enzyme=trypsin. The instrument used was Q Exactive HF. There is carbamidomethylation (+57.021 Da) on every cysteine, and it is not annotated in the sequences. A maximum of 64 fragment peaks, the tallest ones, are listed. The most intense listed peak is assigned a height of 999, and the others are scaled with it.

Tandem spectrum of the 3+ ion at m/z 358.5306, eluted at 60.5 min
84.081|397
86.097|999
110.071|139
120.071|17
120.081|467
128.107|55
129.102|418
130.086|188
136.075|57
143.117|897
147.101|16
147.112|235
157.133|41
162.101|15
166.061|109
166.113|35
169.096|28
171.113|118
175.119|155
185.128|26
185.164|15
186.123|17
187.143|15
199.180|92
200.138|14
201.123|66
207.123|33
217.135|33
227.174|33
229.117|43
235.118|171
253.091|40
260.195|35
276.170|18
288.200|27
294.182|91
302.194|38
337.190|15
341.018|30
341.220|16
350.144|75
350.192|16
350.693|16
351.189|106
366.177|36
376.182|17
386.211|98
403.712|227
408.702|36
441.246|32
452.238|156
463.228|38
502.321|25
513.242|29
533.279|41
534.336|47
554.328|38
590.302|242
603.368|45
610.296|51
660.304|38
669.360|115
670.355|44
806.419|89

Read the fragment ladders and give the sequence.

With a charge of 3+, the precursor at m/z 358.5306 amounts to 1072.570 Da as a neutral molecule.

y series (read from the C-terminus; start 19.018, water plus a proton):
y1 147.112: +128.094 = K
y2 294.182: +147.070 = F
y3 441.246: +147.064 = F
y4 554.328: +113.082 = L/I
y5 669.360: +115.032 = D
y6 806.419: +137.059 = H
Taking the last y ion from MH+ leaves 267.16 = an open gap

These steps get as far as [gap 267.16]HDLFFK, leaving the gaps open. Read L as L or I.

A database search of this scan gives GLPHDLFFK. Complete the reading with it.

GLP weighs 267.158, for the gap of 267.16.
The whole peptide comes to 1072.571 Da, against 1072.570 measured.

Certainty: 0.99
Matched peaks: 86.097 -> immonium L/I, 143.117 -> a2, 120.081 -> immonium F, 129.102 -> y1-H2O, 84.081 -> immonium K-NH3, 147.112 -> y1, 403.712 -> y6 2+, 130.086 -> y1-NH3, 235.118 -> internal PH, 452.238 -> y7 2+, 110.071 -> immonium H, 171.113 -> b2, 669.360 -> y5, 294.182 -> y2, 806.419 -> y6, 350.144 -> internal PHD, 201.123 -> internal DL-CO, 610.296 -> internal PHDLF, 229.117 -> internal DL, 253.091 -> internal HD, 554.328 -> y4, 463.228 -> internal LPHD, 366.177 -> internal HDL, 207.123 -> internal PH-CO, 441.246 -> y3, 513.242 -> internal HDLF, 276.170 -> y2-H2O